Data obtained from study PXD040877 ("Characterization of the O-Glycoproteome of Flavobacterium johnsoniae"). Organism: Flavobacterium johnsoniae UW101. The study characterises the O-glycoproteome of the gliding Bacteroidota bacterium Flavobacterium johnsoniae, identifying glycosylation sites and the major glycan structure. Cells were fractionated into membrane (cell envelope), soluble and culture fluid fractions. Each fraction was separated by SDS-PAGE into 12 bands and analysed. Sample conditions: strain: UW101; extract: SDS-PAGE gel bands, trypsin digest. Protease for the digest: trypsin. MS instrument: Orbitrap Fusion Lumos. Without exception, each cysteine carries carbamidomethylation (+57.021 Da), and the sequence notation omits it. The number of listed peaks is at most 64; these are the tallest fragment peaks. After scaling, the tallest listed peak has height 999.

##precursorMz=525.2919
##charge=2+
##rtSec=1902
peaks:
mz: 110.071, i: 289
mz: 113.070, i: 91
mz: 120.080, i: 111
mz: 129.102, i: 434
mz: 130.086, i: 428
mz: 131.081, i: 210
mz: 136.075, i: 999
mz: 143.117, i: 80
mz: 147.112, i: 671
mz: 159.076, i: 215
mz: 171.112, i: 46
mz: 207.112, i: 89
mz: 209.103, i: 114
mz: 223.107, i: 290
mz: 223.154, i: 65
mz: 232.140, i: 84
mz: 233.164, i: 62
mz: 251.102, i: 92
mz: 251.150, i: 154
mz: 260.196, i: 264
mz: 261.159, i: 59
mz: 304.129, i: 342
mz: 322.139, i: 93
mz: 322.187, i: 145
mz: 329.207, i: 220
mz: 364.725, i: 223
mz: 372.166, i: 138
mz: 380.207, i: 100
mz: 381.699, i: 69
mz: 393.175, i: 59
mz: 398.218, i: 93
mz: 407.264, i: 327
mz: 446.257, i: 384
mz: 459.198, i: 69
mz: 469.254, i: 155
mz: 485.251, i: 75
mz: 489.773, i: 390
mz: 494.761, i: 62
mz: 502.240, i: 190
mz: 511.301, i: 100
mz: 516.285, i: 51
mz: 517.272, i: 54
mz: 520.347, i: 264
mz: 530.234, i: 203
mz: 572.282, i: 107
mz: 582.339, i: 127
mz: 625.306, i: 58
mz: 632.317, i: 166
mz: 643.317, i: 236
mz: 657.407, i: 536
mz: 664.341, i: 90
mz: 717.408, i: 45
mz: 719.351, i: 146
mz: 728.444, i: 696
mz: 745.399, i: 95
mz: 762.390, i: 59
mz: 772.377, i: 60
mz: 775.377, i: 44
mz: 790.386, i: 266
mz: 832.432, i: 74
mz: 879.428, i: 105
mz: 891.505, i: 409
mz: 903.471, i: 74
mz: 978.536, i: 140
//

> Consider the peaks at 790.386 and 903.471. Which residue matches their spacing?
The distance between the peaks is 113.085, which fits the residue mass of leucine or isoleucine (L/I), 113.084.

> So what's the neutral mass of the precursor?
1048.569 Da = 2 × (m/z − 1.00728).

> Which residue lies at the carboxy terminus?
Lysine (K)

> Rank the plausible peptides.
ASYAHLFLK
Match probability: 99%

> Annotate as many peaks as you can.
immonium H = 110.07, immonium F = 120.08, y1-18 = 129.10, y1-17 = 130.09, a2 = 131.08, immonium Y = 136.08, y1 = 147.11, b2 = 159.08, internal AH = 209.10, internal SY-28 = 223.11, internal HL-28 = 223.15, internal LF-28 = 233.16, internal SY = 251.10, internal HL = 251.15, y2 = 260.20, internal LF = 261.16, b3-18 = 304.13, b3 = 322.14, internal AHL = 322.19, y5^2 = 329.21, y6^2 = 364.73, internal YAH = 372.17, b4 = 393.18, internal HLF = 398.22, y3 = 407.26, y7^2 = 446.26, internal SYAH = 459.20, internal AHLF = 469.25, internal YAHL = 485.25, y8^2 = 489.77, a5 = 502.24, internal HLFL = 511.30, prec-18^2 = 516.29, y4 = 520.35, b5 = 530.23, b6-18 = 625.31, b6 = 643.32, y5 = 657.41, y6 = 728.44, a7 = 762.39, b7-18 = 772.38, b7 = 790.39, y7 = 891.51, b8 = 903.47, y8 = 978.54

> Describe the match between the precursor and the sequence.
Using the theoretical m/z of 525.2926, one obtains an error of -1.3 ppm.

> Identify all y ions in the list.
y1, y2, y3, y4, y5, y6, y7 and y8.

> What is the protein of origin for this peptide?
isocitrate dehydrogenase (NADP(+)) (Fjoh_2180, A5FHV3), residues 270 to 278.